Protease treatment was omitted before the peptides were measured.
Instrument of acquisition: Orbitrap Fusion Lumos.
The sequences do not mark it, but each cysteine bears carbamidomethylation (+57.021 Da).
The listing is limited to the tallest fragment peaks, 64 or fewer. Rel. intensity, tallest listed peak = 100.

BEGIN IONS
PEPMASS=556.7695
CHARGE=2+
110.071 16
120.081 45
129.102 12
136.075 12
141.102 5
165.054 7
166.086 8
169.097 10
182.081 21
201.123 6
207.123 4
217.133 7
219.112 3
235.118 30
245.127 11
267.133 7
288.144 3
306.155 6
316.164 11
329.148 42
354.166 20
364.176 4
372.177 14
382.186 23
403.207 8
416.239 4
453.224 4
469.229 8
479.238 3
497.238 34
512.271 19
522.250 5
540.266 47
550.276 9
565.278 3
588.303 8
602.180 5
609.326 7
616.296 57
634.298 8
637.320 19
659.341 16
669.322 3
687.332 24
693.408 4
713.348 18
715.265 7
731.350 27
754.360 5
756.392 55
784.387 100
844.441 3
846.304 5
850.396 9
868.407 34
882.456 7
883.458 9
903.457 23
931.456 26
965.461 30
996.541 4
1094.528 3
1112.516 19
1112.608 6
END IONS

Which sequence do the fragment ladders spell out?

The precursor at m/z 556.7695, charge 2+, has a neutral mass of 1111.524 Da.

From the C-terminus, the y series, with water plus one proton (19.018) as its origin:
y1 182.081: +163.063 = Y
y2 329.148: +147.067 = F
y4 497.238: +168.090 = a gap that may be A + P (this step gives no order)
y5 634.298: +137.060 = H
y6 731.350: +97.052 = P
y7 868.407: +137.057 = H
y8 965.461: +97.054 = P
What is left from the last y ion to MH+: 147.07 = F

b ladder, starting at 1.007 for a proton, read from the N-terminus:
b2 245.127: +244.120 = a gap that may be F + P, or L/I + M (this step gives no order)
b3 382.186: +137.059 = H
b4 479.238: +97.052 = P
b5 616.296: +137.058 = H
b6 713.348: +97.052 = P
b7 784.387: +71.039 = A
b8 931.456: +147.069 = F
Remainder from the last b ion to MH+ minus water: 163.07 = Y

The peptide FPHPHPAFY is the match, with a theoretical mass of 1111.524 Da.

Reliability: 99%
Interpreted peaks: {"784.387": "b(7)+", "616.296": "b(5)+", "756.392": "a(7)+", "120.081": "immonium F", "329.148": "y(2)+", "868.407": "y(7)+", "497.238": "y(4)+", "235.118": "PH internal", "965.461": "y(8)+", "731.350": "y(6)+", "931.456": "b(8)+", "382.186": "b(3)+", "903.457": "a(8)+", "182.081": "y(1)+", "637.320": "PHPHPA internal", "713.348": "b(6)+", "110.071": "immonium H", "372.177": "HPH internal", "136.075": "immonium Y", "245.127": "b(2)+", "316.164": "PAF internal", "169.097": "PA internal", "550.276": "PHPAF internal", "469.229": "PHPH internal", "588.303": "a(5)+", "403.207": "PHPA internal", "634.298": "y(5)+", "217.133": "a(2)+", "306.155": "HPA internal", "141.102": "PA-CO internal", "364.176": "b(3)-H2O+", "453.224": "HPAF internal", "207.123": "PH-CO internal", "219.112": "AF internal", "479.238": "b(4)+"}